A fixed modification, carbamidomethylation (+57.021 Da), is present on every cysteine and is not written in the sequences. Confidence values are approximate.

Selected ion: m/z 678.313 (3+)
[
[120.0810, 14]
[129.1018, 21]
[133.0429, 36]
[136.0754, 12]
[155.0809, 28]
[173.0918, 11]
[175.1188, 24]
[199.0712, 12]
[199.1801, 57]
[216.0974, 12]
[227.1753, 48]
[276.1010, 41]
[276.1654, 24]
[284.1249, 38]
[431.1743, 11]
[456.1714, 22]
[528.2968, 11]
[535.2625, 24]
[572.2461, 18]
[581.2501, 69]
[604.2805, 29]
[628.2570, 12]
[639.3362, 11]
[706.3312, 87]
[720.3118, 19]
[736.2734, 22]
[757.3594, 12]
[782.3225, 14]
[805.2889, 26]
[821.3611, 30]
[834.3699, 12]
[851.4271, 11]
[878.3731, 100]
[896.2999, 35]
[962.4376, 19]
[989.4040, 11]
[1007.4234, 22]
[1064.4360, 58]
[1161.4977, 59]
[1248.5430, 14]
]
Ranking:
1) LLATEEQSPGEGDGNCVTR	99%
Modified residues: only the fixed ones | Molecular formula: C81H133N25O34S | Share of listed intensity explained: 73% | Bonds covered: 12 of 18 | Protein: Ceruloplasmin (CP, P00450) | Position in protein: 159-177 | Peptide ends: one end was not made by the enzyme | Order taken from the database: A3-E5, E6-Q7, G14-N15, C16-V17
Assigned peaks: C(cam) immonium at 133.04; int. PG at 155.08; int. AT at 173.09; y(1) at 175.12; a(2) at 199.18; int. QS at 216.10; b(2) at 227.18; y(2) at 276.17; int. PGE at 284.12; y(8)-NH3++ at 431.17; int. PGEGD at 456.17; b(5) at 528.30; y(4) at 535.26; y(11)-H2O++ at 572.25; y(11)++ at 581.25; b(6)-H2O at 639.34; y(6) at 706.33; y(7) at 821.36; y(8) at 878.37; y(9)-H2O at 989.40; y(9) at 1007.42; y(10) at 1064.44; y(11) at 1161.50; y(12) at 1248.54

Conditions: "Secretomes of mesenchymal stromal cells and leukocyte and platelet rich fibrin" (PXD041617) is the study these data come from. This sample is of Homo sapiens origin. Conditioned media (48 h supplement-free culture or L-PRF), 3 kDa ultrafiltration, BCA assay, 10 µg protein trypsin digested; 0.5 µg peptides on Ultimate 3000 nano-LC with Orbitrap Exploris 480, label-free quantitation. Protease: trypsin. Fragmentation | HCD.